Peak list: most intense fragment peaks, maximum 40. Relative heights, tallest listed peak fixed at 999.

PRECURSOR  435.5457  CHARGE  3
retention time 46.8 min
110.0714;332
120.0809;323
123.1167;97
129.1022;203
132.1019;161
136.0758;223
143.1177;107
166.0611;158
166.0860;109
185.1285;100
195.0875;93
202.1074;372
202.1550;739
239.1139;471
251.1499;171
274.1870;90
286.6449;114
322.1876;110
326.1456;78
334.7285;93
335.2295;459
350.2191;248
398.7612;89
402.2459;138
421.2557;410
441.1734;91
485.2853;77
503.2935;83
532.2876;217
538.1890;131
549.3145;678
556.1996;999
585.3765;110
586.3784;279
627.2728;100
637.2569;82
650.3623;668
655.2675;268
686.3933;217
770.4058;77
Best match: THSDDVTQVRF
Confidence: firm, 99%
Mods: none
Formula: C55H85N17O20
Theoretical neutral mass: 1303.6157 Da
Share of listed intensity explained: 54%
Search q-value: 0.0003
From protein: WD repeat-containing protein 89 (WDR89, Q96FK6)
Position in protein: 168-178
Species: Homo sapiens
Measured neutral mass: 1303.615 Da
Peaks accounted for: 166.0860 [y1], 322.1876 [y2], 421.2557 [y3], 549.3145 [y4], 650.3623 [y5], 239.1139 [b2], 326.1456 [b3], 441.1734 [b4], 556.1996 [b5], 655.2675 [b6], 532.2876 [y4-NH3], 538.1890 [b5-H2O], 637.2569 [b6-H2O], 627.2728 [a6], 485.2853 [int. TQVR], 110.0714 [immonium H], 120.0809 [immonium F]

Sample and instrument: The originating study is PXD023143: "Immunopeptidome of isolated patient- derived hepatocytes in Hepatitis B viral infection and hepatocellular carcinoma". The biological source of the sample is Homo sapiens. Recorded for this sample: extract: HLA-I bound peptides (immunoprecipitation). No digest: the peptides were measured without adding a protease. Instrument: Orbitrap Fusion Lumos; fragmentation: HCD.